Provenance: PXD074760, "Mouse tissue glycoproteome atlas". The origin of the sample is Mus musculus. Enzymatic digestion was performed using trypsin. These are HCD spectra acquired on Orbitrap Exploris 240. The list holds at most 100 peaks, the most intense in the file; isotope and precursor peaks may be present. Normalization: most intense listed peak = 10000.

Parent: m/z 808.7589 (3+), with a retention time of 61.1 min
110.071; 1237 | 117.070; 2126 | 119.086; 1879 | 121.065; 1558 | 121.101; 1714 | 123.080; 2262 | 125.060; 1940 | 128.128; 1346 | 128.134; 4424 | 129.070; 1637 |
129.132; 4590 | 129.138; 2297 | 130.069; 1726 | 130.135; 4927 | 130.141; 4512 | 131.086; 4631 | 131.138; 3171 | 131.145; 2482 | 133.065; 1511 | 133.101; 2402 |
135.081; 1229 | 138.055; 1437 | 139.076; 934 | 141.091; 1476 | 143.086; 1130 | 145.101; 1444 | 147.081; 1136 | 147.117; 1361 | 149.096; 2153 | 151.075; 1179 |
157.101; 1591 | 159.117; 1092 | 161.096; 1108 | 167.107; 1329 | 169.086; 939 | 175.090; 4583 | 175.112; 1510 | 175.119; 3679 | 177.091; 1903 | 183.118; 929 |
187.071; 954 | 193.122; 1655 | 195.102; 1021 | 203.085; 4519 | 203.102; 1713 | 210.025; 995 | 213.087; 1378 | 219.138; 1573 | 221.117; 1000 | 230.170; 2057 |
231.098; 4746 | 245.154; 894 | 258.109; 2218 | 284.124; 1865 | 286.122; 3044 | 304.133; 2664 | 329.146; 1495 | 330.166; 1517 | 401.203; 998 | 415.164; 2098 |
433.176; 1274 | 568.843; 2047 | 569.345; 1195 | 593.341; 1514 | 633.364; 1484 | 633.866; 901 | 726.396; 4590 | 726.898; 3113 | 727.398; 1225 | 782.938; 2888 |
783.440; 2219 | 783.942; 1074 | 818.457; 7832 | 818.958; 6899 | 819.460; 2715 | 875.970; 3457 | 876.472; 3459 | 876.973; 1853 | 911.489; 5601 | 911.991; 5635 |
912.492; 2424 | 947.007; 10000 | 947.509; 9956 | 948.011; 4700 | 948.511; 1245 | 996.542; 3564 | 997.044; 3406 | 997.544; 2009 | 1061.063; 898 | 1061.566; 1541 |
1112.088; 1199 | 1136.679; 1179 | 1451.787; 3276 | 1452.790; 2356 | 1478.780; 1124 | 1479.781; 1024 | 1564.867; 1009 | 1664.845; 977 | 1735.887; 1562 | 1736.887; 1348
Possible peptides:
* MATEVAADALGEEWK(tmt)GYVVR, probability 99%
Precursor mass error: +7.9 ppm
Bond coverage: 13 of 19
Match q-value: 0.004
Protein match: Small ribosomal subunit protein eS6 (Rps6, P62754)
Protein's organism: Mus musculus
Order taken from the database: M1-A2, G11-E12, W14-K15, G16-V19
Interpreted peaks:
128.128,reporter
128.134,reporter
129.132,reporter
129.138,reporter
130.135,reporter
130.141,reporter
131.138,reporter
131.145,reporter
175.090,a2
175.119,y1
187.071,int(AD)
203.085,b2
203.102,int(TE-CO)
213.087,int(TE-H2O)
230.170,whole tag
231.098,int(TE)
258.109,int(AAD)
286.122,b3-H2O
304.133,b3
329.146,int(AADA)
330.166,int(TEV)
401.203,int(ATEV)
415.164,b4-H2O
433.176,b4
568.843,y7^2+
569.345,y7^2+ 13C
593.341,y5
633.364,y8^2+
633.866,y8^2+ 13C
726.396,y10^2+
726.898,y10^2+ 13C
727.398,y10^2+ 13C2
782.938,y11^2+
783.440,y11^2+ 13C
783.942,y11^2+ 13C2
818.457,y12^2+
818.958,y12^2+ 13C
819.460,y12^2+ 13C2
875.970,y13^2+
876.472,y13^2+ 13C
876.973,y13^2+ 13C2
911.489,y14^2+
911.991,y14^2+ 13C
912.492,y14^2+ 13C2
947.007,y15^2+
947.509,y15^2+ 13C
948.011,y15^2+ 13C2
948.511,y15^2+ 13C3
996.542,y16^2+
997.044,y16^2+ 13C
997.544,y16^2+ 13C2
1061.063,y17^2+
1061.566,y17^2+ 13C
1136.679,y7
1451.787,y10
1452.790,y10 13C
1564.867,y11